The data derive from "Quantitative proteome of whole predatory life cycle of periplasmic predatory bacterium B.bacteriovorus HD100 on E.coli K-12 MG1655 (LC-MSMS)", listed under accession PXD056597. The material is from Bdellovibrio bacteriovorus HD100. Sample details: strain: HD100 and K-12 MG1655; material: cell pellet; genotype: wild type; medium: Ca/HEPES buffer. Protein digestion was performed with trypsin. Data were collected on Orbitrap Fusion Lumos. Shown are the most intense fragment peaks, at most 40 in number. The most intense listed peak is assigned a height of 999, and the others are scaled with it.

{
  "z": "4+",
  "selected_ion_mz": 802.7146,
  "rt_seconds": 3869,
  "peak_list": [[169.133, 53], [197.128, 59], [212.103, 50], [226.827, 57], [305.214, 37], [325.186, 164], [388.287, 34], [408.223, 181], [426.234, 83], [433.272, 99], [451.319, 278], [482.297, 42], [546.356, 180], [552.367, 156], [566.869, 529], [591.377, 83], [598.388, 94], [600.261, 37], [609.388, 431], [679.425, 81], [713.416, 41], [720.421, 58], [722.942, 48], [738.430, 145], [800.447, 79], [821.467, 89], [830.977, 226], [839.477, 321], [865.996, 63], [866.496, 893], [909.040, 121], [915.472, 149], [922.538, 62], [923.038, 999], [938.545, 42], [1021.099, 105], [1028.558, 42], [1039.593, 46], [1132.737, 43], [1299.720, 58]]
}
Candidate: (+304.21)-QLPGK(+304.21)PQSSEAIPVQTVTEGTK(+304.21), 99%
Mods: a TMTpro tag on the N-terminus, a TMTpro tag on K5 and a TMTpro tag on K22
Formula: C123[13C]21H242N30[15N]6O44
Theoretical neutral mass: 3206.8332 Da
Mass error: -1.2 ppm
Share of listed intensity explained: 83%
Protein's organism: Bdellovibrio bacteriovorus
Measured neutral mass: 3206.829 Da
Order taken from the database: P3-K5, P6-Q7, S9-E10, P13-V14
Peak assignments: b12^2 (923.04); b11^2 (866.50); b5^2 (566.87); y3 (609.39); y5 (839.48); y1 (451.32); b10^2 (830.98); b2 (546.36); PVQ internal (325.19); y2 (552.37); y4 (738.43); b14^2 (1021.10); b1 (433.27); y5-18 (821.47); PVQT internal (426.23); y3-18 (591.38); b7^2 (679.43); PV internal (197.13); y4-18 (720.42); PV-28 internal (169.13); b8^2 (722.94); y7 (1039.59); b5 (1132.74); y6 (938.55); PQSSEA internal (600.26); intact tag (305.21)